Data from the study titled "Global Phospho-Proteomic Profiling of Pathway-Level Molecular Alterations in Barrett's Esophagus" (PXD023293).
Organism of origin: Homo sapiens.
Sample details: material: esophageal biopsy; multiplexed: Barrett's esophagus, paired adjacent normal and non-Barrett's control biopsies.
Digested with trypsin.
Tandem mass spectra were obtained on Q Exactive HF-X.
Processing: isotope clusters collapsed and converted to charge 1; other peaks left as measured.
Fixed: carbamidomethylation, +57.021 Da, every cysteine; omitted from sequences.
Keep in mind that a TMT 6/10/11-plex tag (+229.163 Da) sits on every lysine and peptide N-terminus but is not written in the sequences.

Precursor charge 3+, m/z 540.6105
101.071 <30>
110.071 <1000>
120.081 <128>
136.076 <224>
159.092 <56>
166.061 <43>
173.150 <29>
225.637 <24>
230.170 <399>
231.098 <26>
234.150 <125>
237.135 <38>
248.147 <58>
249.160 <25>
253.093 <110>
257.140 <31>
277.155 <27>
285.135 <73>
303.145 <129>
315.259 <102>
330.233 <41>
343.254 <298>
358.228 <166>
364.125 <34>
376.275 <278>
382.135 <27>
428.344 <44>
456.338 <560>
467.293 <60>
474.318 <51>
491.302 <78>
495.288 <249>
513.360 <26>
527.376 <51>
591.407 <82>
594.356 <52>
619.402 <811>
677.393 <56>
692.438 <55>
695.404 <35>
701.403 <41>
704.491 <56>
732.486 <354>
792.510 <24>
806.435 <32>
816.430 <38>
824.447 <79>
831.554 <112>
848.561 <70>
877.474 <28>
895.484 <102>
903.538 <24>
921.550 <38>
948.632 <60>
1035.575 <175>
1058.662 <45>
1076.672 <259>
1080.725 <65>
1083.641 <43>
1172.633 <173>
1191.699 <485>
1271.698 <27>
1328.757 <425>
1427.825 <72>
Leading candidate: QHVTEAFQFHF - 99%
Modified residues: only the fixed ones | Formula: C74[13C]4H107N18[15N]O19 | Mass error: +0.1 ppm | Share of listed intensity explained: 32% | Bonds covered: 7 of 10 | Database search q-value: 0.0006 | Protein match: D-3-phosphoglycerate dehydrogenase (PHGDH, O43175) | Location: 523-533 | Protein's organism: Homo sapiens | Observed mass: 1618.810 Da
Marked peaks: 303.145 (y2); 358.228 (b1); 495.288 (b2); 248.147 (b2^2+); 594.356 (b3); 695.404 (b4); 824.447 (b5); 895.484 (b6); 285.135 (y2-H2O); 677.393 (b4-H2O); 806.435 (b5-H2O); 877.474 (b6-H2O); 330.233 (a1); 467.293 (a2); 101.071 (immonium Q); 110.071 (immonium H); 120.081 (immonium F); 230.170 (intact tag)